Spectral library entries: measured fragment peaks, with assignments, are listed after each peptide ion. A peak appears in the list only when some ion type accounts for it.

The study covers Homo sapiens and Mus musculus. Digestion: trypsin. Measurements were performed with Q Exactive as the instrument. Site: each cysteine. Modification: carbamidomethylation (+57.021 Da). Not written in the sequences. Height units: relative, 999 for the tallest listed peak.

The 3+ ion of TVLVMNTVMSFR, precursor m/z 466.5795
104.053(272) = imm(M)|120.081(219) = imm(F)|158.092(63) = y1-NH3|
173.128(228) = a2|175.118(231) = y1|201.123(67) = b2|
305.160(75) = y2-NH3|322.185(68) = y2|392.192(47) = y3-NH3|
409.218(537) = y3|522.250(55) = y4-H2O|523.231(62) = y4-NH3|
540.258(999) = y4|658.355(44) = b6|740.374(271) = y6
Match confidence: 99%